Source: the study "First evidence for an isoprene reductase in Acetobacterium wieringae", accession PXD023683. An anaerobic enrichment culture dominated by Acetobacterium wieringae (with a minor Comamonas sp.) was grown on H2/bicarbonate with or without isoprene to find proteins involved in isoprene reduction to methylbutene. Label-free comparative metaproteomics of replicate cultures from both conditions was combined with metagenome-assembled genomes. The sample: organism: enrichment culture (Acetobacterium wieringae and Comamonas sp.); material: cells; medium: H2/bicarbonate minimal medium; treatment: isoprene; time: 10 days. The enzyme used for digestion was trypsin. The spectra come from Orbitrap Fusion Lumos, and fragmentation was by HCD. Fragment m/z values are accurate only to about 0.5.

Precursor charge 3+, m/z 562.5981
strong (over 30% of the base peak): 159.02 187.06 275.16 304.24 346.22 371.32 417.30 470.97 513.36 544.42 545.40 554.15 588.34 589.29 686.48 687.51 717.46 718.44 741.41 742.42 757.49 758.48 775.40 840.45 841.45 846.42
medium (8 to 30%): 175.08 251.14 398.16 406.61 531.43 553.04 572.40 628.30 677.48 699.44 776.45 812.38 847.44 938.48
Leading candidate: LDM[+15.9949]HLDVEEGNAAGAK
Posterior probability: 0.99
PTMs: oxidation on M3 | Theoretical neutral mass: 1684.7726 Da | Intensity explained: 48% | Bonds covered: 7 of 15 | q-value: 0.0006
Matched peaks:
275.16	y_3
346.22	y_4
371.32	b_6(2+)
417.30	y_5
513.36	y_6-H2O or b_4
588.34	y_7
589.29	y_7 isotope
699.44	y_8-H2O
717.46	y_8
718.44	y_8 isotope
741.41	b_6
742.42	b_6 isotope
812.38	a_7
840.45	b_7
846.42	y_9
847.44	y_9 isotope